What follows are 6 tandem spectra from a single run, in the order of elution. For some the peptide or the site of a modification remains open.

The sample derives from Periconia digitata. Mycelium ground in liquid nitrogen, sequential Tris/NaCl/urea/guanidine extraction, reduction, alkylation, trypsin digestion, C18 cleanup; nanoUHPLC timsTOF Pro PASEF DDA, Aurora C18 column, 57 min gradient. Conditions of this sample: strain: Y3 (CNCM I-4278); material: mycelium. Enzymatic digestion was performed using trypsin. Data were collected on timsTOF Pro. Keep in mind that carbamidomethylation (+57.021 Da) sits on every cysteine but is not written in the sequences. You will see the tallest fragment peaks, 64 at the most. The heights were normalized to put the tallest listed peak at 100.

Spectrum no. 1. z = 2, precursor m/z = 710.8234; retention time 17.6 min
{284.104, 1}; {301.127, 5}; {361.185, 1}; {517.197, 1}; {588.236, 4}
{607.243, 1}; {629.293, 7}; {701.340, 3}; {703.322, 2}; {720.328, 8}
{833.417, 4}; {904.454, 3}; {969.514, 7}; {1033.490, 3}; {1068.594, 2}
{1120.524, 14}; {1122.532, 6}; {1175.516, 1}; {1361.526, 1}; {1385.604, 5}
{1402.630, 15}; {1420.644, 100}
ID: YHSEAILMDDAR (confident)
Intensity explained: 79%
Taxon: Periconia digitata
Explained peaks: 301.127 is b2 | 361.185 is y3 | 517.197 is b4 | 588.236 is b5 | 607.243 is y5 | 629.293 is y11^2 | 720.328 is y6 | 833.417 is y7 | 904.454 is y8 | 1033.490 is y9 | 1120.524 is y10 | 1175.516 is b10 | 1420.644 is parent

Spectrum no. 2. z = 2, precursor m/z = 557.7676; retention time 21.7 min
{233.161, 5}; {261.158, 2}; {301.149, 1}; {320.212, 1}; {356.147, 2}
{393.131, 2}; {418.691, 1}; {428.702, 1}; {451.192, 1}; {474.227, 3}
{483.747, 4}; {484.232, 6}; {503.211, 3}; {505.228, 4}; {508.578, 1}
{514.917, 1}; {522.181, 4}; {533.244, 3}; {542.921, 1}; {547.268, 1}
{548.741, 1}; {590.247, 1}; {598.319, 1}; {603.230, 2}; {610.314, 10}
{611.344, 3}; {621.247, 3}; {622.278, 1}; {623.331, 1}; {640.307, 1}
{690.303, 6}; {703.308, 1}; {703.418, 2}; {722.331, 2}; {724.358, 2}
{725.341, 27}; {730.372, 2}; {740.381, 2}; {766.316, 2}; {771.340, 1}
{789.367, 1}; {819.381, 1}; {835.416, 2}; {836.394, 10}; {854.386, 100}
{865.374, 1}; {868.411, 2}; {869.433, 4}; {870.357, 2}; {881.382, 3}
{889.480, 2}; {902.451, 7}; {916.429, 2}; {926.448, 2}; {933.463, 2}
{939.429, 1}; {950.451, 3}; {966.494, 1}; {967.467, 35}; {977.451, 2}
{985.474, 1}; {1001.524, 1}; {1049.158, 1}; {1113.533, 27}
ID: FLEDYNVSK (probable)
Intensity explained: 59%
Taxon: Periconia digitata
Explained peaks: 233.161 is a2 | 261.158 is b2 | 301.149 is int(NVS) | 418.691 is y7-H2O^2 | 484.232 is y8^2 | 505.228 is b4 | 522.181 is int(EDYN) | 610.314 is y5 | 725.341 is y6 | 854.386 is y7 | 950.451 is y8-NH3 | 967.467 is y8

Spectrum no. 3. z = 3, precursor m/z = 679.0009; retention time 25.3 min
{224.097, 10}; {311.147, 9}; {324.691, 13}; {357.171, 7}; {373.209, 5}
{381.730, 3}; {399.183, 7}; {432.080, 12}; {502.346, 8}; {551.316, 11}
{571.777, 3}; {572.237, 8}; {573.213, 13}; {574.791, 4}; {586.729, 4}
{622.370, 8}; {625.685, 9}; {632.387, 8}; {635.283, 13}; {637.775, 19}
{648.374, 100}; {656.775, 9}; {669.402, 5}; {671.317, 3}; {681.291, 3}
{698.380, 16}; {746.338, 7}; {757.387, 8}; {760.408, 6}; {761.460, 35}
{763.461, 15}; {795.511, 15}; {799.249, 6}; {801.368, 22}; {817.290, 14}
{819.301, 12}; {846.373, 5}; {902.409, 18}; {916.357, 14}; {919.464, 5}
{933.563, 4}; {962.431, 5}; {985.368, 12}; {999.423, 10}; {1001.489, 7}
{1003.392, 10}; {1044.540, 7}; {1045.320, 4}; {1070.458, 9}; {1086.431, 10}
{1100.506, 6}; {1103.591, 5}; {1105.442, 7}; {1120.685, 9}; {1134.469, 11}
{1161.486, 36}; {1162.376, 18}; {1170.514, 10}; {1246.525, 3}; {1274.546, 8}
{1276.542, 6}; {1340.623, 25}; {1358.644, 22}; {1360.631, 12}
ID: RGEDDEDVSTGILPIKPGH (probable)
Intensity explained: 36%
Taxon: Periconia digitata
Explained peaks: 324.691 is y6^2 | 551.316 is y11-H2O^2 | 572.237 is b11-H2O^2 | 573.213 is b5 | 637.775 is b12^2 | 648.374 is y6 | 761.460 is y7 | 817.290 is b7 | 916.357 is b8 | 985.368 is b9-H2O | 1003.392 is b9 | 1086.431 is b10-H2O | 1274.546 is b12

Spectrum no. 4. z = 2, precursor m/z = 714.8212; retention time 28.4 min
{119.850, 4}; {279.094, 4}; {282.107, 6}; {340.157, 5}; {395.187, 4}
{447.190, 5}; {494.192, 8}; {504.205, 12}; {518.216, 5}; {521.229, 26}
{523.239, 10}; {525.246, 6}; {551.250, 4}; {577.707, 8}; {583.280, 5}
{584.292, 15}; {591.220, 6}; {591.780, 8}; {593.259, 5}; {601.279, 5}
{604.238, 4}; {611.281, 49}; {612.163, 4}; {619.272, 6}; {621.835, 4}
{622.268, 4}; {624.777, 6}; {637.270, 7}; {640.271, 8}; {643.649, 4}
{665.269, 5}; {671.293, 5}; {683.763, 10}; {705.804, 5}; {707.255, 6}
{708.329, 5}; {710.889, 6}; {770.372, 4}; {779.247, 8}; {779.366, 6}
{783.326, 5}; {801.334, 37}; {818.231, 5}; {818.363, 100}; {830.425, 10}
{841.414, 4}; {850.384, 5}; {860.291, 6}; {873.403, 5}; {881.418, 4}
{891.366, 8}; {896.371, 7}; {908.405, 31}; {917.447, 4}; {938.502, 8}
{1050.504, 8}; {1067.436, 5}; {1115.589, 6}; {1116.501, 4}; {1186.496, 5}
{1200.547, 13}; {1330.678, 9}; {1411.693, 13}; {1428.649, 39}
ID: YFSNVPAEPQNY (probable)
Intensity explained: 49%
Taxon: Periconia digitata
Explained peaks: 279.094 is y2-NH3 | 340.157 is int(PQN) | 395.187 is int(PAEP) | 494.192 is b4-H2O | 504.205 is y4-NH3 | 521.229 is y4 | 583.280 is a5 | 593.259 is b5-H2O | 611.281 is b5 | 705.804 is parent-H2O^2 | 708.329 is b6 | 779.366 is b7 | 801.334 is y7-NH3 | 818.363 is y7 | 891.366 is b8-NH3 | 908.405 is b8 | 1116.501 is b10-NH3

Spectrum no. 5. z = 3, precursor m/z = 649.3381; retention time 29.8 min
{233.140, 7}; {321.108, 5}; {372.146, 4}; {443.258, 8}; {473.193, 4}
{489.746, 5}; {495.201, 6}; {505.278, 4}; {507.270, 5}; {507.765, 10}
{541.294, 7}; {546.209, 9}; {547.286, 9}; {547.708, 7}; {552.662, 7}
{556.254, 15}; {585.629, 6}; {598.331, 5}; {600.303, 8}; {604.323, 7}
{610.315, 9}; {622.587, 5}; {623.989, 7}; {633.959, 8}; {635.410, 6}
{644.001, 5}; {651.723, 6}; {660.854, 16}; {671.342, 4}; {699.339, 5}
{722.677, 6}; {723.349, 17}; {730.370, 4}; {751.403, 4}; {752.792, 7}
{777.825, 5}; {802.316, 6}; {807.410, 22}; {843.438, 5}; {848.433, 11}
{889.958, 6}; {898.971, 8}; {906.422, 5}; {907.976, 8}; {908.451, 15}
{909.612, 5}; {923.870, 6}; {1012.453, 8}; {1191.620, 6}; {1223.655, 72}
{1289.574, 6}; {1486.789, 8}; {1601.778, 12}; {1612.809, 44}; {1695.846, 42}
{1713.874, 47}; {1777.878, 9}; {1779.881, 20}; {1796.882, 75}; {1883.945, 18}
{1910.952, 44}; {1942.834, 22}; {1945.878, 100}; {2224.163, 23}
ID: KDNKPESITPIPYETTI (unlikely)
Explained peaks: 507.270 is b9^2 | 547.286 is b10-NH3^2 | 600.303 is int(PIPYE) | 660.854 is b12^2 | 723.349 is y6 | 843.438 is y15-NH3^2 | 848.433 is b15-H2O^2 | 898.971 is b16-H2O^2 | 907.976 is b16^2 | 1223.655 is b11 | 1612.809 is b14 | 1695.846 is b15-H2O | 1713.874 is b15 | 1796.882 is b16-H2O

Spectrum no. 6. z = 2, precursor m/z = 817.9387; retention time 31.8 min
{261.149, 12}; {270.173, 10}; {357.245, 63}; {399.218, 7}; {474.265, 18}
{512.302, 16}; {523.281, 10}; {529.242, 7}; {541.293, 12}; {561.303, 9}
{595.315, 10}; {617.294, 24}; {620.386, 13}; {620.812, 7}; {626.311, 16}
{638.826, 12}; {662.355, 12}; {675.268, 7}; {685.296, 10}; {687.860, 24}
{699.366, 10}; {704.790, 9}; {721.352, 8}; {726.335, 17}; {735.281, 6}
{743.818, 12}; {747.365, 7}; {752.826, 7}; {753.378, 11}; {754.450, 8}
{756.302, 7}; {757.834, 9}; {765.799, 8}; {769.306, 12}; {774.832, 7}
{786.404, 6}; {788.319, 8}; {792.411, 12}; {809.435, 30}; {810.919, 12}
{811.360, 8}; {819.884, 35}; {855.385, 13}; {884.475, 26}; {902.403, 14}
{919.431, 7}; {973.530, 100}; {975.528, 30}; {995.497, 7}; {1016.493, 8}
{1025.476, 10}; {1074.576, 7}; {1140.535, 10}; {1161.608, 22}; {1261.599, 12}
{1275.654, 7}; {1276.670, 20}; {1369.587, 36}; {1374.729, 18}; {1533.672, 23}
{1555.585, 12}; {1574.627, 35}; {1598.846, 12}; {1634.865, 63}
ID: LFVNSTPQEYVPLK (confident)
Intensity explained: 38%
Taxon: Periconia digitata
Explained peaks: 357.245 is y3 | 474.265 is b4 | 561.303 is b5 | 662.355 is b6 | 687.860 is y12^2 | 809.435 is parent-NH3^2 | 973.530 is y8 | 1016.493 is b9 | 1074.576 is y9 | 1161.608 is y10 | 1261.599 is b11-NH3 | 1275.654 is y11 | 1374.729 is y12 | 1634.865 is parent